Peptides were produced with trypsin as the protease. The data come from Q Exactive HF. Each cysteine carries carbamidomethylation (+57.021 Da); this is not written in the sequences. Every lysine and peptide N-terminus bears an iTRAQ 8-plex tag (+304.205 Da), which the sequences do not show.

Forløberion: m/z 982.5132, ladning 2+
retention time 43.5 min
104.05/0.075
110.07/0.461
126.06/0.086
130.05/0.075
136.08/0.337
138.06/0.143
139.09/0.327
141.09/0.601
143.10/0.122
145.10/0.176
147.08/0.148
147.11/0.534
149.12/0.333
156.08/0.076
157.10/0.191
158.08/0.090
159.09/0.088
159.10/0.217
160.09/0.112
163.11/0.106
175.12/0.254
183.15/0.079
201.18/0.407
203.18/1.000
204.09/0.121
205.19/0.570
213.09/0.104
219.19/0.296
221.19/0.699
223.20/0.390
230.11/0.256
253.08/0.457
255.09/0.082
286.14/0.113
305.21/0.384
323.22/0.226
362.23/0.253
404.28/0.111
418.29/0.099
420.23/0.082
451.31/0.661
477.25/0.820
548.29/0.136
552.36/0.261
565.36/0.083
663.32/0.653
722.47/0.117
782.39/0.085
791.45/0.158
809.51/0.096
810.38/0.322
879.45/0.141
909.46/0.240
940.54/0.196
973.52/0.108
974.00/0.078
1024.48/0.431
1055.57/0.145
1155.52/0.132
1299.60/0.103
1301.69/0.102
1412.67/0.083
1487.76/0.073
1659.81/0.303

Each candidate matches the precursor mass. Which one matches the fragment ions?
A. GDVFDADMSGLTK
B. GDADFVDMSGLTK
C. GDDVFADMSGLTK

Chosen: B (GDADFVDMSGLTK). Matched ions (b and y): 14 for A, 18 for B and 14 for C.

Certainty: very strong, 99%
Interpreted peaks: 104.05 (imm. M), 362.23 (b1), 451.31 (y1), 477.25 (b2), 548.29 (b3), 552.36 (y2), 663.32 (b4), 722.47 (y4), 782.39 (a5), 809.51 (y5), 810.38 (b5), 909.46 (b6), 940.54 (y6), 973.52 (precursor-H2O++), 974.00 (precursor-NH3++), 1024.48 (b7), 1055.57 (y7), 1155.52 (b8), 1299.60 (b10), 1301.69 (y9), 1412.67 (b11), 1487.76 (y11)